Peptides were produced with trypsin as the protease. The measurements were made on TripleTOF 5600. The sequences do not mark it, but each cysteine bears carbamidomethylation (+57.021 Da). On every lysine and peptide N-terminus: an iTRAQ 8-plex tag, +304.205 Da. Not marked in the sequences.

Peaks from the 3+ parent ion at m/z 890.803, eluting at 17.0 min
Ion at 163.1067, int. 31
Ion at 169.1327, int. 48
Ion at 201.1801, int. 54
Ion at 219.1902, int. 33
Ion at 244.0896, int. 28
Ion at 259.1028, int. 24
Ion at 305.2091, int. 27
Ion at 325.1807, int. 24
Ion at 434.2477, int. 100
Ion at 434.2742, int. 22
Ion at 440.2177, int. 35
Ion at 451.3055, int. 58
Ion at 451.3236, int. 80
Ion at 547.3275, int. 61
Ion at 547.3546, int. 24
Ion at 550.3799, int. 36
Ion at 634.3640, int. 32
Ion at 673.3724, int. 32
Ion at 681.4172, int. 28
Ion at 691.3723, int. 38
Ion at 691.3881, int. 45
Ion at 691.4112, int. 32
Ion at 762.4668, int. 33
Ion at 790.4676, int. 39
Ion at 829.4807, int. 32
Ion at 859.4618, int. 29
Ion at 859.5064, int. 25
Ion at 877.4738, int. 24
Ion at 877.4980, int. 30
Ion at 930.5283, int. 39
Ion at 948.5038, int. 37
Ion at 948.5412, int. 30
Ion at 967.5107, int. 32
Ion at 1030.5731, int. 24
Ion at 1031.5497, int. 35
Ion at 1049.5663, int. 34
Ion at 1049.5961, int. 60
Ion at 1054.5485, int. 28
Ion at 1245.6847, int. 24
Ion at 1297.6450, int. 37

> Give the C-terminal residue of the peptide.
K, that is, lysine.

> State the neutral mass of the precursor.
The value is 2669.387 Da, the product of (m/z − 1.00728) and 3.

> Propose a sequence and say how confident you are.
#1 EISGVSATPVQDQSGNDMVK - 99%

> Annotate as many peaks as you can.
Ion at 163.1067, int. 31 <unassigned>
Ion at 169.1327, int. 48 <unassigned>
Ion at 201.1801, int. 54 <unassigned>
Ion at 219.1902, int. 33 <unassigned>
Ion at 244.0896, int. 28 <QD internal>
Ion at 259.1028, int. 24 <SGN internal>
Ion at 305.2091, int. 27 <whole tag>
Ion at 325.1807, int. 24 <unassigned>
Ion at 434.2477, int. 100 <b1>
Ion at 434.2742, int. 22 <unassigned>
Ion at 440.2177, int. 35 <unassigned>
Ion at 451.3055, int. 58 <unassigned>
Ion at 451.3236, int. 80 <y1>
Ion at 547.3275, int. 61 <b2>
Ion at 547.3546, int. 24 <unassigned>
Ion at 550.3799, int. 36 <y2>
Ion at 634.3640, int. 32 <b3>
Ion at 673.3724, int. 32 <b4-H2O>
Ion at 681.4172, int. 28 <y3>
Ion at 691.3723, int. 38 <unassigned>
Ion at 691.3881, int. 45 <b4>
Ion at 691.4112, int. 32 <unassigned>
Ion at 762.4668, int. 33 <unassigned>
Ion at 790.4676, int. 39 <b5>
Ion at 829.4807, int. 32 <unassigned>
Ion at 859.4618, int. 29 <b6-H2O>
Ion at 859.5064, int. 25 <unassigned>
Ion at 877.4738, int. 24 <unassigned>
Ion at 877.4980, int. 30 <b6>
Ion at 930.5283, int. 39 <b7-H2O>
Ion at 948.5038, int. 37 <unassigned>
Ion at 948.5412, int. 30 <b7>
Ion at 967.5107, int. 32 <y6>
Ion at 1030.5731, int. 24 <unassigned>
Ion at 1031.5497, int. 35 <b8-H2O>
Ion at 1049.5663, int. 34 <b8>
Ion at 1049.5961, int. 60 <unassigned>
Ion at 1054.5485, int. 28 <y7>
Ion at 1245.6847, int. 24 <b10>
Ion at 1297.6450, int. 37 <y9>

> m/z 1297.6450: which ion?
At m/z 1297.6450 the ion is y9, which denotes the last 9 residues (DQSGNDMVK), charge 1+.

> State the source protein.
C2H2-type domain-containing protein (Ahy_B03g068745, A0A445AAQ1), residues 856 to 875; number of other genes with the same peptide: 1.

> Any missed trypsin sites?
The peptide contains none.

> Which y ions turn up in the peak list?
y1, y2, y3, y6, y7 and y9.